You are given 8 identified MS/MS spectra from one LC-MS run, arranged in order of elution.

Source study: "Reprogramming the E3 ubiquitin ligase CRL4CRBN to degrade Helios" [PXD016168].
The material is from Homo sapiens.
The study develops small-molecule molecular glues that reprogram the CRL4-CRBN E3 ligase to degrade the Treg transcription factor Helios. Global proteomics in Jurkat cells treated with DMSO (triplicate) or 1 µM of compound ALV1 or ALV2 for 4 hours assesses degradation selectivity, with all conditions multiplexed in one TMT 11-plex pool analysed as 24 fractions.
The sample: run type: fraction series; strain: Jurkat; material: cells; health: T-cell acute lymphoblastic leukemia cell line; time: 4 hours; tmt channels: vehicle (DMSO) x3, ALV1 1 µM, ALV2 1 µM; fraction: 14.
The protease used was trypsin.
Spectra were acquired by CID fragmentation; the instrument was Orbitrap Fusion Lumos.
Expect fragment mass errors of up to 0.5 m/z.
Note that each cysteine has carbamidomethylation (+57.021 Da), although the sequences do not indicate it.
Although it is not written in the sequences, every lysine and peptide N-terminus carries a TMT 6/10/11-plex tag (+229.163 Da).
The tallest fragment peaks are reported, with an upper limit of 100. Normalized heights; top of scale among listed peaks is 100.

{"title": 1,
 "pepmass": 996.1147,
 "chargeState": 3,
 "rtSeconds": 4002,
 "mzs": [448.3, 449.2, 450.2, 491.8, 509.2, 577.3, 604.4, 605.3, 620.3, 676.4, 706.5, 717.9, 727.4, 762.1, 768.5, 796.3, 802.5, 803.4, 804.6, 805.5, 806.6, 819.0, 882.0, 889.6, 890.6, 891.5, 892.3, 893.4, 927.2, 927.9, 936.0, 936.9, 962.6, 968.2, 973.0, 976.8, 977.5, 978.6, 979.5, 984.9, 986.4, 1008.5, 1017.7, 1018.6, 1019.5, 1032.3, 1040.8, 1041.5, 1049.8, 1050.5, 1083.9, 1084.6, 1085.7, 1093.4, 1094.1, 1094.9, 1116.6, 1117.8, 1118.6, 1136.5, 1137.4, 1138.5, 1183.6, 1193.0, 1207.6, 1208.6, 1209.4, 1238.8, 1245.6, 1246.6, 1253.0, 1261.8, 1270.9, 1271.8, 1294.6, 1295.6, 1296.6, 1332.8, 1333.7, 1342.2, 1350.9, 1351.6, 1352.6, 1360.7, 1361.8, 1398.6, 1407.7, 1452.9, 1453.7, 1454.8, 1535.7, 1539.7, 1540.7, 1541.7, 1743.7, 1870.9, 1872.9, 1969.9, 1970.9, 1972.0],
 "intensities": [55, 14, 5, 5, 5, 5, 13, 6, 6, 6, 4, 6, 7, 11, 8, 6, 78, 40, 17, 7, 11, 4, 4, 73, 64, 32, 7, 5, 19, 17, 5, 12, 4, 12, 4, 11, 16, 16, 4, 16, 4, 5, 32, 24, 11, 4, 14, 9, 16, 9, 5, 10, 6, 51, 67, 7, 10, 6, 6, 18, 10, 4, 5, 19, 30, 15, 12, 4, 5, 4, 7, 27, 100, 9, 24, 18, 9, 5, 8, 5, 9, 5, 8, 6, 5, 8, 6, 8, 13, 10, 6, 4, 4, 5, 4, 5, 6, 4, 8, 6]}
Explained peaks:
448.3: y3
604.4: y5
802.5: y7
889.6: y8
1017.7: y9
1116.6: y10
1245.6: y11
1360.7: y12
620.3: b4
806.6: b6
1008.5: b8
1136.5: b9
1207.6: b10
1294.6: b11
1351.6: b12
1539.7: b14
1870.9: b17
936.0: b17²⁺
1969.9: b18
1049.8: b19²⁺
1093.4: b20²⁺
1333.7: b12-H2O
717.9: b13-H2O²⁺
927.2: b17-H2O²⁺
449.2: y3 isotope
605.3: y5 isotope
803.4: y7 isotope
1018.6: y9 isotope
1117.8: y10 isotope
1137.4: b9 isotope
1208.6: b10 isotope
1246.6: y11 isotope
1295.6: b11 isotope
1361.8: y12 isotope
1540.7: b14 isotope
Top hit: MGSDGESDQASGTSSDEVQSPTGVCLR 99%
Monoisotopic mass: 2985.3131 Da
Matched intensity: 45%
Organism: Homo sapiens

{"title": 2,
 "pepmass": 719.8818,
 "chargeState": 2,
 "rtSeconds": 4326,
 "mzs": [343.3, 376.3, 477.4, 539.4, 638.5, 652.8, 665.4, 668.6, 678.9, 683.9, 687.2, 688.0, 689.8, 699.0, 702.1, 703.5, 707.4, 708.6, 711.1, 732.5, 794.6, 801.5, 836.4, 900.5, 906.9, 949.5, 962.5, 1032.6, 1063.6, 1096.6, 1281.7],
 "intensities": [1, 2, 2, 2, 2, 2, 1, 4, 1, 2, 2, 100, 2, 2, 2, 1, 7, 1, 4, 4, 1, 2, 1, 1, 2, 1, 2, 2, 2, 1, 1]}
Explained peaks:
707.4: y6
732.5: b4
711.1: precursor-H2O²⁺
708.6: y6 isotope
Top hit: LM(+15.99)LEPYGSQR 90%
Monoisotopic mass: 1437.7489 Da
Matched intensity: 10%
Organism: Homo sapiens

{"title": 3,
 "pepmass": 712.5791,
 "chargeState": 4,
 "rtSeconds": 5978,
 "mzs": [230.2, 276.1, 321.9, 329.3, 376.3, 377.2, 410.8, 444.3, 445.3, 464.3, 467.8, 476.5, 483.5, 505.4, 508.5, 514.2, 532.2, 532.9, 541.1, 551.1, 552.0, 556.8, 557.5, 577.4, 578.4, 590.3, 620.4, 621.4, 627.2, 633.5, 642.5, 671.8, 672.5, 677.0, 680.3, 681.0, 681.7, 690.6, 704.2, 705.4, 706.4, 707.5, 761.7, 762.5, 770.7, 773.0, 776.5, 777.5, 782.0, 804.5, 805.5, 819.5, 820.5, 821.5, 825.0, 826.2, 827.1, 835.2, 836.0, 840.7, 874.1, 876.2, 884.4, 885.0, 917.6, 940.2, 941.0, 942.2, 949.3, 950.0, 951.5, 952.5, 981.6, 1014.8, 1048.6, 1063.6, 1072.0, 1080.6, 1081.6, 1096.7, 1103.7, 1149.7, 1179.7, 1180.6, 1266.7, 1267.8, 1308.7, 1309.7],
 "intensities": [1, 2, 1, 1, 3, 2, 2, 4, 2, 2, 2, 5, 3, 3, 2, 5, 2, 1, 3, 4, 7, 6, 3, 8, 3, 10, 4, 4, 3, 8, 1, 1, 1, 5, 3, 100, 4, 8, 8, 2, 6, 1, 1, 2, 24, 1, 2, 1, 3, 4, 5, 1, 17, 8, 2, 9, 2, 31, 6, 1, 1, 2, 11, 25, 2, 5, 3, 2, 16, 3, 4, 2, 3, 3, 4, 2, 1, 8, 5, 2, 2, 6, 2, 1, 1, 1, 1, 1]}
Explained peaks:
376.3: y1
505.4: y2
805.5: y4
690.6: y8²⁺
770.7: y9²⁺
835.2: y10²⁺
884.4: y11²⁺
949.3: y12²⁺
464.3: b2
577.4: b3
706.4: b4
820.5: b5
951.5: b6
1080.6: b7
1308.7: b9
590.3: y11³⁺ or b8²⁺
826.2: y10-H2O²⁺ or y10-NH3²⁺
578.4: b3 isotope
707.5: b4 isotope
821.5: b5 isotope
952.5: b6 isotope
1081.6: b7 isotope
1309.7: b9 isotope
Top hit: SFLENMEVECNYHCYHEK 99%
Monoisotopic mass: 2846.2868 Da
Matched intensity: 39%
Organism: Homo sapiens

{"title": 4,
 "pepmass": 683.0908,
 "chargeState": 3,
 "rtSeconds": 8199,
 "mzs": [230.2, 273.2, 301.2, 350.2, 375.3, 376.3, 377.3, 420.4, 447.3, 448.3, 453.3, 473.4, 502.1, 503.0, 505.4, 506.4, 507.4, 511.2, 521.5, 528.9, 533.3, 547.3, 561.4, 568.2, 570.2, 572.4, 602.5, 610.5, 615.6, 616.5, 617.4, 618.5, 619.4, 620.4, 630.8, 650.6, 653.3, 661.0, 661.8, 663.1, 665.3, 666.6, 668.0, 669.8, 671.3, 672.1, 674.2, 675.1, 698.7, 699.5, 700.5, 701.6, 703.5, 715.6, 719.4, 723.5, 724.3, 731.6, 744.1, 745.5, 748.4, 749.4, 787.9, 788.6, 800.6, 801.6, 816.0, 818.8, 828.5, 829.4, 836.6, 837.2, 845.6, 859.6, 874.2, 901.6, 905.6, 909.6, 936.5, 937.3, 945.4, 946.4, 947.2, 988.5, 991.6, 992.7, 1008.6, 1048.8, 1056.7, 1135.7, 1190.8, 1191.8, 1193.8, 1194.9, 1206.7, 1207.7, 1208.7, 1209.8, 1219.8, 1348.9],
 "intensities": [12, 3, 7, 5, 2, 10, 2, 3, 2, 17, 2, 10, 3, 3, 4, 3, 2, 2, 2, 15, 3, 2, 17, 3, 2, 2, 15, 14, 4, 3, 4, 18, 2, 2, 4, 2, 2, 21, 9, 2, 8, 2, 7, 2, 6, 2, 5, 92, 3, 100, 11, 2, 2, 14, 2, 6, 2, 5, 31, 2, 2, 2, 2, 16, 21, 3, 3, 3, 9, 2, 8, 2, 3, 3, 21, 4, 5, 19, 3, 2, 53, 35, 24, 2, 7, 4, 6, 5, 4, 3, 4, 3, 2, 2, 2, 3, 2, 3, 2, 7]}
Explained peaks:
376.3: y1
505.4: y2
602.5: y3
699.5: y4
1056.7: y5
528.9: y5²⁺
1219.8: y6
610.5: y6²⁺
744.1: y9²⁺
800.6: y10²⁺
874.2: y11²⁺
301.2: b1
448.3: b2
561.4: b3
618.5: b4
828.5: b6
991.6: b7
1348.9: b8
675.1: b8²⁺
723.5: b9²⁺
836.6: b11²⁺
273.2: a1
420.4: a2
715.6: y8²⁺ or b5
377.3: y1 isotope
619.4: b4 isotope
700.5: y4 isotope
829.4: b6 isotope
992.7: b7 isotope
Top hit: AFIGPIYKPPEK 99%
Monoisotopic mass: 2046.2486 Da
Matched intensity: 55%
Organism: Homo sapiens

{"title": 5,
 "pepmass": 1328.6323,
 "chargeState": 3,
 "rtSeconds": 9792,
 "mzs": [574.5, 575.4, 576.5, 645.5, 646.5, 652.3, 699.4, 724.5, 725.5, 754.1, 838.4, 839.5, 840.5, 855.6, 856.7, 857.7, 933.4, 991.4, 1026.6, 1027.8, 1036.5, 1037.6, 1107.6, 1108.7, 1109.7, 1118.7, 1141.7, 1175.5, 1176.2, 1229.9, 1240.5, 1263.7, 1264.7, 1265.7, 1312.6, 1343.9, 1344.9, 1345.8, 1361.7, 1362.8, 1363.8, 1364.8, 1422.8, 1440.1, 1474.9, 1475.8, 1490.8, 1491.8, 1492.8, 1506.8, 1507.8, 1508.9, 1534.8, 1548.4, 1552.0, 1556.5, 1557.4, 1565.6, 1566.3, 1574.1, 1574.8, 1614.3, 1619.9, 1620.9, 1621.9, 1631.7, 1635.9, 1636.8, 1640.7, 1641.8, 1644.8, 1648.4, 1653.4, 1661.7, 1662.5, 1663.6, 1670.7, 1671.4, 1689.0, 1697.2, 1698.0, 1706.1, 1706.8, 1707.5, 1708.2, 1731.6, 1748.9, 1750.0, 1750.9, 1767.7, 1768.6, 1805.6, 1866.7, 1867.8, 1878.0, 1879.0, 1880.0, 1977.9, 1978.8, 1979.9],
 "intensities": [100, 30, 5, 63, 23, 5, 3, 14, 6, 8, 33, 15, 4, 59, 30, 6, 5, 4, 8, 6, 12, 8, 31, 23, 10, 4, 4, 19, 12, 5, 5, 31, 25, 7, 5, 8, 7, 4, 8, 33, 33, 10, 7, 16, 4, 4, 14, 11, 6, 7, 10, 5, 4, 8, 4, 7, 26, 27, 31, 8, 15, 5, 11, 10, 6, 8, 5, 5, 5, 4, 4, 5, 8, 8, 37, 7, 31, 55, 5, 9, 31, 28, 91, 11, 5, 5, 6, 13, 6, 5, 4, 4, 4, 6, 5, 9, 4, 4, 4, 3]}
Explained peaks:
574.5: y3
645.5: y4
855.6: y6
1141.7: y9
1343.9: y11
1506.8: y12
754.1: y12²⁺
1635.9: y13
1474.9: y25²⁺
1574.1: y27²⁺
724.5: b4
838.4: b5
1036.5: b7
1107.6: b8
1263.7: b10
1362.8: b11
1490.8: b12
1619.9: b13
1878.0: b15
1175.5: b19²⁺
1670.7: b28²⁺
1706.1: b29²⁺
1565.6: b26²⁺ or y27-NH3²⁺
575.4: y3 isotope
646.5: y4 isotope
725.5: b4 isotope
839.5: b5 isotope
856.7: y6 isotope
1037.6: b7 isotope
1108.7: b8 isotope
1264.7: b10 isotope
1344.9: y11 isotope
1363.8: b11 isotope
1491.8: b12 isotope
1620.9: b13 isotope
1636.8: y13 isotope
Top hit: YMAENPTAGVVQEEEEDNLEYDSDGNPIAPTK 99%
Monoisotopic mass: 3982.8672 Da
Matched intensity: 55%
Organism: Homo sapiens

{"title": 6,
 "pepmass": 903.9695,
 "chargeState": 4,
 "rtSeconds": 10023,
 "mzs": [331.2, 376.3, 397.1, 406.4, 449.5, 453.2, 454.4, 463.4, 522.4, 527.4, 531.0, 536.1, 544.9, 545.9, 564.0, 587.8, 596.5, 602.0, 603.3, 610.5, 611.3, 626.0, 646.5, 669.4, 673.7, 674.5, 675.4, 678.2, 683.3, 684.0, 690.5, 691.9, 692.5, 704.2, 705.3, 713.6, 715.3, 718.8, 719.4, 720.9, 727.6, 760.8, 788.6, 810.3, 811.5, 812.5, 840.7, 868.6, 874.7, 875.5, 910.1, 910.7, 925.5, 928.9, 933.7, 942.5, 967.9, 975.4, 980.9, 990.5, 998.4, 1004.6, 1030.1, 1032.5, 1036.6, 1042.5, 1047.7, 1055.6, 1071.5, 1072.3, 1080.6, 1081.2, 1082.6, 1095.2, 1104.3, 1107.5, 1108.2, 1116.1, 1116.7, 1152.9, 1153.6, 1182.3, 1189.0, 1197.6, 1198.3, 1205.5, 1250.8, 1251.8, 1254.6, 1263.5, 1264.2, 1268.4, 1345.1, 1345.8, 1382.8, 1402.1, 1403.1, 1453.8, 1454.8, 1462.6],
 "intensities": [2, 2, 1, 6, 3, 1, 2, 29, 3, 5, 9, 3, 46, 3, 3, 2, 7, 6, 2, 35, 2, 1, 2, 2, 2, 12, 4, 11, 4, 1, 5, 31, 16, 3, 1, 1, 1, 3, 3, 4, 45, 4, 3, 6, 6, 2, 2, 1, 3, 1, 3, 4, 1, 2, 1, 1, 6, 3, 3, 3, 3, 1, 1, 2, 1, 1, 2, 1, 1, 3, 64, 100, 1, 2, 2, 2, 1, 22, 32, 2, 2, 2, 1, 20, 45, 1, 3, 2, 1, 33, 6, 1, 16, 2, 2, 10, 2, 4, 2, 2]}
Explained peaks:
690.5: y4
990.5: y7
1250.8: y9
874.7: y13²⁺
910.1: y14²⁺
967.9: y15²⁺
1080.6: y17²⁺
720.9: y17³⁺
1116.1: y18²⁺
1197.6: y19²⁺
1263.5: y20²⁺
1345.1: y21²⁺
1402.1: y22²⁺
527.4: b3
674.5: b4
811.5: b5
406.4: b5²⁺
463.4: b6²⁺
544.9: b7²⁺
610.5: b8²⁺
691.9: b9²⁺
727.6: b10²⁺
1182.3: b18²⁺
675.4: b4 isotope
812.5: b5 isotope
1251.8: y9 isotope
Top hit: TPVFHNYMYAPEDAEVLRPYSNVSNLK 99%
Monoisotopic mass: 3611.8488 Da
Matched intensity: 53%
Organism: Homo sapiens

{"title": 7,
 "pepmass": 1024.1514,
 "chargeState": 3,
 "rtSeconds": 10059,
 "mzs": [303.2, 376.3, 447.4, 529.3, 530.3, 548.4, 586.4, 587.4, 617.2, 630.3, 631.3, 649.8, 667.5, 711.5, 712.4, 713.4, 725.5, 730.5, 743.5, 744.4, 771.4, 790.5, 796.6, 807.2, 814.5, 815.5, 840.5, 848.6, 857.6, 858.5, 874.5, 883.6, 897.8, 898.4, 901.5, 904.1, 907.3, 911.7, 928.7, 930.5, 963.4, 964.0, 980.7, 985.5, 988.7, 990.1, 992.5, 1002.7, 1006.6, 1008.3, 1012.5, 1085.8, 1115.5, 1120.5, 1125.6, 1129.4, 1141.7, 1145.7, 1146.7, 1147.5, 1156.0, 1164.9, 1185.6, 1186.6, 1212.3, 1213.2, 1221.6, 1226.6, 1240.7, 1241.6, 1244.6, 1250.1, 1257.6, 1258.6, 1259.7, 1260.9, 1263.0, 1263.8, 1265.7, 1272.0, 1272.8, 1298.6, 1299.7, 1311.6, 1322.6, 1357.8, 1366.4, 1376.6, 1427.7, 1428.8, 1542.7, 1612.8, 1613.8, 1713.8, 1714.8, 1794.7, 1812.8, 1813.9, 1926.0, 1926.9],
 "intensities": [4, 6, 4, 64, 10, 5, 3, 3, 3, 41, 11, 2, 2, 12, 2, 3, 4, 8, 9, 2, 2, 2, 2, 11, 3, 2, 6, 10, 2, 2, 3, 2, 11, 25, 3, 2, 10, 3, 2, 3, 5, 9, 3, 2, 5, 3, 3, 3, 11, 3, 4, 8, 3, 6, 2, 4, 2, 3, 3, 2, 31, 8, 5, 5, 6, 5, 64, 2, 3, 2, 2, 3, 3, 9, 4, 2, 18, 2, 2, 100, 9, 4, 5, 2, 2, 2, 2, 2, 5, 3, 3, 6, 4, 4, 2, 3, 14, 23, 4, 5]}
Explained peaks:
303.2: y2
529.3: y4
630.3: y5
743.5: y6
814.5: y7
901.5: y8
1145.7: y10
1258.6: y11
1299.7: y23²⁺
907.3: b6
1185.6: b8
1298.6: b9
1427.7: b10
1612.8: b12
807.2: b12²⁺
1713.8: b13
857.6: b13²⁺
1812.8: b14
1926.0: b15
963.4: b15²⁺
1272.0: b21²⁺
725.5: y6-H2O
1240.7: y11-H2O
848.6: b13-H2O²⁺
897.8: b14-H2O²⁺
1156.0: b19-H2O²⁺
1263.0: b21-H2O²⁺ or b21-NH3²⁺
530.3: y4 isotope
631.3: y5 isotope
744.4: y6 isotope
815.5: y7 isotope
1259.7: y11 isotope
1428.8: b10 isotope
1613.8: b12 isotope
1714.8: b13 isotope
1926.9: b15 isotope
Top hit: ENSSEMDYLENATVIDESALTPEQR 99%
Monoisotopic mass: 3069.4287 Da
Matched intensity: 56%
Organism: Homo sapiens

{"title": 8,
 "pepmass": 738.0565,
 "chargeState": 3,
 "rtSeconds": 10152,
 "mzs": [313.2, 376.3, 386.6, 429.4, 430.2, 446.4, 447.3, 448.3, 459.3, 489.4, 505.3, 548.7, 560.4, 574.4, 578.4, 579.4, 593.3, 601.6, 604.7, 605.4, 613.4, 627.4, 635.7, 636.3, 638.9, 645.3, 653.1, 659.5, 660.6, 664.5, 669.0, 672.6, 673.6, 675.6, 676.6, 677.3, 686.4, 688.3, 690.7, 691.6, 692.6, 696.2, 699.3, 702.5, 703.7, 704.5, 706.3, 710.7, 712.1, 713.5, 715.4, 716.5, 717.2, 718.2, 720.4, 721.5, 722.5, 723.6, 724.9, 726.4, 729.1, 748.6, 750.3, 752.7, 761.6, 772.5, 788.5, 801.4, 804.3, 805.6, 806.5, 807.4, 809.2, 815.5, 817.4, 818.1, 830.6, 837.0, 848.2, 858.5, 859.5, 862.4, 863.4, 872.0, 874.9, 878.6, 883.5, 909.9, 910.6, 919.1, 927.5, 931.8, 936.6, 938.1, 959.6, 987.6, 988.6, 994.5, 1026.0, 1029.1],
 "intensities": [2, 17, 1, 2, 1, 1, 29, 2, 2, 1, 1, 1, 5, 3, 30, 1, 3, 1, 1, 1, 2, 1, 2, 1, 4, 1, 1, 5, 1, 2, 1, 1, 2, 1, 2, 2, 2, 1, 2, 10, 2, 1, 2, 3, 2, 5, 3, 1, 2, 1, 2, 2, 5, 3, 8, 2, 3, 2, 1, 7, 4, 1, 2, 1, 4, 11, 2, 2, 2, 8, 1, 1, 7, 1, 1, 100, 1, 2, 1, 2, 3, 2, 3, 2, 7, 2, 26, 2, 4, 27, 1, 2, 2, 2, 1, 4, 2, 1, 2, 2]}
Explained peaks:
376.3: y1
447.3: y2
578.4: y3
691.6: y4
805.6: y5
936.6: y6
677.3: y9²⁺
659.5: b5
772.5: b6
859.5: b7
987.6: b8
574.4: b9²⁺
638.9: b10²⁺
704.5: b11²⁺
761.6: b12²⁺
818.1: b13²⁺
883.5: b14²⁺
919.1: b15²⁺
560.4: y3-H2O
448.3: y2 isotope
579.4: y3 isotope
660.6: b5 isotope
692.6: y4 isotope
806.5: y5 isotope
988.6: b8 isotope
Top hit: ASASLLSQCEMNLMAK 99%
Monoisotopic mass: 2211.1467 Da
Matched intensity: 66%
Organism: Homo sapiens